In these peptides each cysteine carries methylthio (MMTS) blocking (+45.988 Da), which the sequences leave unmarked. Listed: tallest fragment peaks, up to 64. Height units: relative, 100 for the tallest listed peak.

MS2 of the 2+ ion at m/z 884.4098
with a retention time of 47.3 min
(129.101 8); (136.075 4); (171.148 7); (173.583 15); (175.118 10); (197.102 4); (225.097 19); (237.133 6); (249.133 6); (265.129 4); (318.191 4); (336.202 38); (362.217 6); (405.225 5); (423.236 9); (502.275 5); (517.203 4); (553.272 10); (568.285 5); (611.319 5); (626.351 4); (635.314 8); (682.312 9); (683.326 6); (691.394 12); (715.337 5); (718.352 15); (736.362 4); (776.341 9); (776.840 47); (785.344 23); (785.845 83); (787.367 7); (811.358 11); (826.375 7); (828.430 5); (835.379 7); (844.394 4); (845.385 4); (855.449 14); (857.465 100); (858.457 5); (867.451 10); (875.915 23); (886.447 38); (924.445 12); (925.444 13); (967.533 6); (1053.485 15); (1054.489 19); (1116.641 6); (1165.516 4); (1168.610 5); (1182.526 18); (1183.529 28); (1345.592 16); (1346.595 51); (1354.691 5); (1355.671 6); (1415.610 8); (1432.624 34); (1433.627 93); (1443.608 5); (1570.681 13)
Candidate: VVHSYEELEENYTR 99%
Modifications: none
Molecular formula: C77H114N20O28
Precursor error: -3.4 ppm
Share of listed intensity explained: 30%
Cleavages seen: 10 of 13
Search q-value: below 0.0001
Precursor neutral mass: 1766.805 Da
Marked peaks:
  136.08 imm. Y
  171.15 a2
  175.12 y1
  318.19 b3-H2O
  336.20 b3
  405.23 b4-H2O
  423.24 b4
  517.20 internal HSYE
  553.27 y4
  568.29 b5-H2O
  682.31 y5
  715.34 b6
  776.34 y12-H2O²⁺
  785.34 y12²⁺
  811.36 y6
  826.38 b7-H2O
  924.45 y7
  925.44 y7 13C
  1053.49 y8
  1054.49 y8 13C
  1182.53 y9
  1345.59 y10
  1415.61 y11-NH3
  1432.62 y11

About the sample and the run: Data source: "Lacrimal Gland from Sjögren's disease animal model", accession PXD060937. Species of origin: Mus musculus. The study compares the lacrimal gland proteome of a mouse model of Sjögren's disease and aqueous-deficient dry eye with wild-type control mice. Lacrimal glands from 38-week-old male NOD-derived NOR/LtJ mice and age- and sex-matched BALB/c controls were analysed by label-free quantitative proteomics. Recorded for this sample: material: lacrimal gland; strain: BALB/c; health: healthy control; time: 38 weeks of age; extract: urea lysate, S-Trap tryptic digest. Cleaved with trypsin. The instrument in this experiment was Orbitrap Fusion ETD; ions were fragmented by HCD.